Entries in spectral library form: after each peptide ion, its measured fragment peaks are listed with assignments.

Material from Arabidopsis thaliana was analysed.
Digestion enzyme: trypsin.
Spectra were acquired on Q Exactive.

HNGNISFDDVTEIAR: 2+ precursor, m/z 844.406
mz = 327.166, intensity = 11
mz = 398.170, intensity = 6
mz = 423.179, intensity = 9, ann = b4
mz = 491.241, intensity = 3
mz = 508.266, intensity = 7, ann = a5
mz = 519.242, intensity = 4
mz = 527.217, intensity = 2
mz = 536.263, intensity = 9, ann = b5
mz = 589.348, intensity = 4
mz = 605.273, intensity = 2, ann = b6-H2O
mz = 610.252, intensity = 2
mz = 623.291, intensity = 3, ann = b6
mz = 673.396, intensity = 5
mz = 688.404, intensity = 14, ann = y6
mz = 709.324, intensity = 1
mz = 741.340, intensity = 2
mz = 770.358, intensity = 2, ann = b7
mz = 784.455, intensity = 4
mz = 803.432, intensity = 16, ann = y7
mz = 818.380, intensity = 2
mz = 826.887, intensity = 16
mz = 835.896, intensity = 41, ann = prec-NH3++
mz = 855.502, intensity = 3
mz = 868.374, intensity = 2
mz = 873.490, intensity = 1
mz = 885.390, intensity = 3, ann = b8
mz = 890.459, intensity = 3
mz = 918.455, intensity = 13, ann = y8
mz = 942.527, intensity = 13
mz = 960.539, intensity = 9
mz = 1000.411, intensity = 5, ann = b9
mz = 1041.597, intensity = 5
mz = 1059.605, intensity = 4
mz = 1065.524, intensity = 21, ann = y9
mz = 1099.481, intensity = 3, ann = b10
mz = 1134.541, intensity = 4, ann = y10-H2O
mz = 1142.648, intensity = 7
mz = 1152.555, intensity = 81, ann = y10
mz = 1160.652, intensity = 9
mz = 1162.531, intensity = 3
mz = 1265.640, intensity = 24, ann = y11
mz = 1271.686, intensity = 5
mz = 1289.689, intensity = 4
mz = 1329.572, intensity = 5, ann = b12
mz = 1342.722, intensity = 14
mz = 1360.732, intensity = 8
mz = 1379.688, intensity = 17, ann = y12
mz = 1418.685, intensity = 6, ann = y13-H2O
mz = 1436.706, intensity = 100, ann = y13
mz = 1515.697, intensity = 10
mz = 1533.724, intensity = 17, ann = y14-NH3
mz = 1550.749, intensity = 76, ann = y14
mz = 1561.715, intensity = 26
Chance of being right: 99%

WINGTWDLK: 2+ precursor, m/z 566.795
mz = 533.308, intensity = 10
mz = 561.306, intensity = 12, ann = y4
mz = 574.222, intensity = 11
mz = 604.351, intensity = 12
mz = 662.350, intensity = 15, ann = y5
mz = 675.382, intensity = 20
mz = 719.375, intensity = 24, ann = y6
mz = 816.387, intensity = 17, ann = y7-NH3
mz = 833.414, intensity = 100, ann = y7
mz = 946.500, intensity = 35, ann = y8
Chance of being right: 99%

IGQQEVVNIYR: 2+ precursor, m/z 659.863
mz = 338.181, intensity = 22, ann = y2
mz = 436.172, intensity = 12
mz = 451.266, intensity = 7, ann = y3
mz = 501.771, intensity = 13, ann = y8-H2O++
mz = 539.258, intensity = 9
mz = 556.275, intensity = 8, ann = b5
mz = 565.309, intensity = 60, ann = y4
mz = 652.341, intensity = 14
mz = 664.381, intensity = 64, ann = y5
mz = 763.448, intensity = 65, ann = y6
mz = 829.398, intensity = 14
mz = 838.441, intensity = 17
mz = 892.493, intensity = 92, ann = y7
mz = 1003.515, intensity = 18, ann = y8-NH3
mz = 1020.550, intensity = 100, ann = y8
mz = 1205.626, intensity = 49, ann = y10
Chance of being right: 99%